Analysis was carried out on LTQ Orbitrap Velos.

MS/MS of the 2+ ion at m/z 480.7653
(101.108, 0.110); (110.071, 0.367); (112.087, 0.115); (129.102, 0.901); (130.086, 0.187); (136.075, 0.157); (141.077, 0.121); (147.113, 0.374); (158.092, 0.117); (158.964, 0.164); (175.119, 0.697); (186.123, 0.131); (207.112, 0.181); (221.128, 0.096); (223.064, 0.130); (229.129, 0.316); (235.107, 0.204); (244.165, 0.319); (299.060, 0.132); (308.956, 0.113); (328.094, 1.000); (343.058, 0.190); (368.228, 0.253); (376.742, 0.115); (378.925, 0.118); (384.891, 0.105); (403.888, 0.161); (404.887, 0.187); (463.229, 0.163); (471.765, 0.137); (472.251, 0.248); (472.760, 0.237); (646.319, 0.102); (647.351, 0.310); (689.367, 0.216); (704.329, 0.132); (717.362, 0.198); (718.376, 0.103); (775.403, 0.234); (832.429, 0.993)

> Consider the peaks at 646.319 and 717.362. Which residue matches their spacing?
Gap: 71.043 | Match: alanine (A) | Residue mass: 71.037

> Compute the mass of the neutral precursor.
959.516 Da. Working: subtract the proton mass 1.00728 from the m/z, then multiply by 2.

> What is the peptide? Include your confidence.
KQNKM[+15.9949]APK
Assignment confidence: high, 98%
Other contenders: n/a

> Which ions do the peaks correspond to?
832.429 (y7+); 129.102 (y1-H2O+); 147.113 (y1+); 244.165 (y2+); 472.251 (prec-NH3++); 472.760 (prec-NH3++ isotope); 689.367 (a6+); 717.362 (b6+); 130.086 (y1-NH3+); 471.765 (prec-H2O++); 101.108 (a1+); 718.376 (b6+ isotope); 646.319 (b5+)